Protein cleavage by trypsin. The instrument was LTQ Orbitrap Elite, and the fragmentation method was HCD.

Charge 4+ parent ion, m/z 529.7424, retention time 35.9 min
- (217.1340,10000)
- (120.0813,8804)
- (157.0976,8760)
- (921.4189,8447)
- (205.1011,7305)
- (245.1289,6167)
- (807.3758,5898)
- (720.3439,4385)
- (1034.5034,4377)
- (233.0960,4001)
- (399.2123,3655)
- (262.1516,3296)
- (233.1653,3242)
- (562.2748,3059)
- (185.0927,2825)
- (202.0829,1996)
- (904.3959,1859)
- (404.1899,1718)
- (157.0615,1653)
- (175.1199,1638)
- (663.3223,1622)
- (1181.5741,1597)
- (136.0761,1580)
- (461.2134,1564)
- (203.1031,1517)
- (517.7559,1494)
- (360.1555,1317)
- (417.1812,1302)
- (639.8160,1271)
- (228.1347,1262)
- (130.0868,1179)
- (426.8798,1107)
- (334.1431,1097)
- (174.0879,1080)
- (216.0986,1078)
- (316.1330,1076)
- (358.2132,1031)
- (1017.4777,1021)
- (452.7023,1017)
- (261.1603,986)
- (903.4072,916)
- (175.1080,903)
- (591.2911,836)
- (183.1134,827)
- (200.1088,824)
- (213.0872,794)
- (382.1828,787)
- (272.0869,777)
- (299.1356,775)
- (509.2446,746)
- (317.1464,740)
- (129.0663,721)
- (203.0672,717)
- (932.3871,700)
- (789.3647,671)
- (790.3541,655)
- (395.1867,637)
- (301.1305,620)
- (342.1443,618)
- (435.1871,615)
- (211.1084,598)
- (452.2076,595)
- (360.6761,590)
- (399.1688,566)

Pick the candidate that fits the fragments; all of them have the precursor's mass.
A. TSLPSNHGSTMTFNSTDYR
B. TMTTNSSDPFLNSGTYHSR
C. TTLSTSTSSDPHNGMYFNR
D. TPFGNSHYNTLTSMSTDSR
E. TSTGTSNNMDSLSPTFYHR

It is B, TMTTNSSDPFLNSGTYHSR. Per candidate, the matched b and y ions number 1 for A, 21 for B, 3 for C, 4 for D and 1 for E.

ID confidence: 0.99
Matched peaks:
175.1199	y1
262.1516	y2
399.2123	y3
200.1088	y3 2+
562.2748	y4
663.3223	y5
720.3439	y6
360.6761	y6 2+
807.3758	y7
404.1899	y7 2+
921.4189	y8
461.2134	y8 2+
1034.5034	y9
517.7559	y9 2+
1181.5741	y10
591.2911	y10 2+
639.8160	y11 2+
426.8798	y11 3+
233.0960	b2
334.1431	b3
435.1871	b4
382.1828	y3-NH3
789.3647	y7-H2O
790.3541	y7-NH3
395.1867	y7-H2O 2+
903.4072	y8-H2O
904.3959	y8-NH3
452.2076	y8-H2O 2+
452.7023	y8-NH3 2+
1017.4777	y9-NH3
509.2446	y9-NH3 2+
316.1330	b3-H2O
417.1812	b4-H2O
205.1011	a2
174.0879	NS-CO internal
175.1080	TT-CO internal
185.0927	DP-CO internal
202.0829	NS internal
203.0672	SD internal
203.1031	TT internal
213.0872	DP internal
216.0986	TN internal
217.1340	PF-CO internal
228.1347	LN internal
233.1653	FL-CO internal
245.1289	PF internal
261.1603	FL internal
299.1356	TTN-H2O internal
301.1305	YH internal
317.1464	TTN internal
358.2132	PFL internal
360.1555	DPF internal
120.0813	Imm-F
136.0761	Imm-Y